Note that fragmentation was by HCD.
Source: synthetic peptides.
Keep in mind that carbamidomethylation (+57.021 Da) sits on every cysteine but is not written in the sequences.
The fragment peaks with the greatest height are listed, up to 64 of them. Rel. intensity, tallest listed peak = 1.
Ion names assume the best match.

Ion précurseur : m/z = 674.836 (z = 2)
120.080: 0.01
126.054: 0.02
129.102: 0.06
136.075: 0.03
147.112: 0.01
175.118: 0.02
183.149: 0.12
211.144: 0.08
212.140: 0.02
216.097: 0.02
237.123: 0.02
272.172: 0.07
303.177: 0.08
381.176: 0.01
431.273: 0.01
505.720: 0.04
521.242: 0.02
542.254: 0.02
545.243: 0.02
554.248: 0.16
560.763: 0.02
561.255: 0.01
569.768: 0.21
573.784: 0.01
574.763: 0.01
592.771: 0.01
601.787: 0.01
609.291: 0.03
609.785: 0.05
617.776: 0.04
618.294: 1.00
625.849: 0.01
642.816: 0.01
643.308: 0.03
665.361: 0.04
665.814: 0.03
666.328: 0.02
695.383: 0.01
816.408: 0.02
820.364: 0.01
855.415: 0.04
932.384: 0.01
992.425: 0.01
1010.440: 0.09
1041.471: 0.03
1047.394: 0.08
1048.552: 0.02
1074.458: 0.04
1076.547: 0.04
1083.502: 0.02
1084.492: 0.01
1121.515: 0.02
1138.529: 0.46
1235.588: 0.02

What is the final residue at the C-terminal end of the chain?
K = lysine.

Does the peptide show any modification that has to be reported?
No modification to report.

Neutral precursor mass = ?
The m/z less the proton mass (1.00728), all multiplied by 2, is 1347.657 Da.

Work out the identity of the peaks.
147.112 → y1 +K
431.273 → y4 +AGR
695.383 → y6 +TY
855.415 → y7 +C
1041.471 → y9 +GE
521.242 → y9(2+)
1138.529 → y10 +P
569.768 → y10(2+)
1235.588 → y11 +P
618.294 → y11(2+)
211.144 → b2 +IP
601.787 → b11(2+)
129.102 → y1-H2O
1121.515 → y10-NH3
560.763 → y10-H2O(2+)
561.255 → y10-NH3(2+)
609.291 → y11-H2O(2+)
609.785 → y11-NH3(2+)
183.149 → a2
666.328 → parent-NH3(2+)
381.176 → int PPGE
136.075 → imm(Y)

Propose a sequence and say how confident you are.
IPPGECTYAGRK, 99%

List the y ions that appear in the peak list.
y1, y4, y6, y7, y9, y10 and y11.

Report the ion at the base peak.
For m/z 618.294, the assignment is y11(2+): the last 11 residues (PPGECTYAGRK), charge 2+.